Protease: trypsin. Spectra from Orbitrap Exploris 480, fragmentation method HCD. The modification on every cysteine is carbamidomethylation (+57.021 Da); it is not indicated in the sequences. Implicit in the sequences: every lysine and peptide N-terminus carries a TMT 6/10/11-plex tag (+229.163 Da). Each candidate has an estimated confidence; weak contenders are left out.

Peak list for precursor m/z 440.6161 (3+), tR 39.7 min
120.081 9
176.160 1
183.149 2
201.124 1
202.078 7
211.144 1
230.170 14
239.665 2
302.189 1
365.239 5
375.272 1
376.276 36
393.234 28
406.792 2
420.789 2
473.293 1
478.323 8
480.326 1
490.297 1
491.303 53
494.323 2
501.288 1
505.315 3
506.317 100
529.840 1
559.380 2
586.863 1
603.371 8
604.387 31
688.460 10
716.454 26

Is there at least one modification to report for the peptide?
The answer is no.

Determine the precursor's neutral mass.
Take the m/z, subtract 1.00728, multiply what remains by 3, and you get 1318.826 Da.

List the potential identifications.
YLPLLDK
Confidence: very strong

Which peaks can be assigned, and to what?
* 183.15 = internal LP-CO
* 211.14 = internal LP
* 230.17 = intact tag
* 365.24 = a1
* 376.28 = y1
* 393.23 = b1
* 473.29 = y2-H2O
* 478.32 = a2
* 491.30 = y2
* 506.32 = b2
* 603.37 = b3
* 604.39 = y3
* 688.46 = a4
* 716.45 = b4

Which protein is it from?
RagB/SusD family nutrient uptake outer membrane protein (EG352_06295, A0A1Z3W1Y5, Chryseobacterium indologenes), residues 129 to 135 (shared; other genes: 1).

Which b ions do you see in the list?
b1, b2, b3 and b4.

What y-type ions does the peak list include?
y1, y2 and y3.

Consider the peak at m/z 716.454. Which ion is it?
m/z 716.454 is labelled b4, which refers to the first 4 residues (YLPL), charge 1+.